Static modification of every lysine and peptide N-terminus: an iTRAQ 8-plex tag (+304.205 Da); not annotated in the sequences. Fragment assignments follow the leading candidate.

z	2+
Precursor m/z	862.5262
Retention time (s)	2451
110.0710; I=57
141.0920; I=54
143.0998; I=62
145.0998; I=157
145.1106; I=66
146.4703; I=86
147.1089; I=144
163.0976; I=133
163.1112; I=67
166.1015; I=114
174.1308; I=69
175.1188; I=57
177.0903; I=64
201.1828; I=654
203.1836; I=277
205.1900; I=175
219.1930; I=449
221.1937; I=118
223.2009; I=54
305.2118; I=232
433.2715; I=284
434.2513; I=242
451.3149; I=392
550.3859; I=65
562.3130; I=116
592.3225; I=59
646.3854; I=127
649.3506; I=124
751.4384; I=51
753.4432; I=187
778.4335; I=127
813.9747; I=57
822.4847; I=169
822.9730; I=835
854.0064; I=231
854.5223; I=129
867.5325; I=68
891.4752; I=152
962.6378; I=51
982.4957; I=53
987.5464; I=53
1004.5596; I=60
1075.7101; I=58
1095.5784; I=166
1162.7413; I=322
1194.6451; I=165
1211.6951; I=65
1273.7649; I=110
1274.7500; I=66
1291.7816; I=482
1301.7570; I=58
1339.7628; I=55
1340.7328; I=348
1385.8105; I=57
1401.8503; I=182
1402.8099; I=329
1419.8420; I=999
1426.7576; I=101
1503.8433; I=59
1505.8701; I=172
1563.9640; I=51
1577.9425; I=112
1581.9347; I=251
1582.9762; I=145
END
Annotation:
| m/z | ion |
|---|---|
| 451.3149 | y1 |
| 962.6378 | y5 |
| 1075.7101 | y6 |
| 1162.7413 | y7 |
| 1291.7816 | y8 |
| 646.3854 | y8^2+ |
| 433.2715 | b1 |
| 562.3130 | b2 |
| 649.3506 | b3 |
| 891.4752 | b5 |
| 1004.5596 | b6 |
| 1273.7649 | b8 |
| 1274.7500 | y8-NH3 |
| 987.5464 | b6-NH3 |
| 854.0064 | prec-NH3^2+ |
| 305.2118 | cleaved tag |
Hits:
1. QESLELIRK (almost certain, 99%)
Cleavages seen: 7 of 8

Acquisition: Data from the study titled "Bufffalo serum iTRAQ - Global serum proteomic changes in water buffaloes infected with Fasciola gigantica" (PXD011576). The sample under study is from Bos taurus. Experimental condition: material: serum; extract: abundant protein depletion (ProteoMiner), tryptic peptides. The digestion used trypsin. The mass spectrometer used was LTQ Orbitrap, with HCD as the fragmentation method.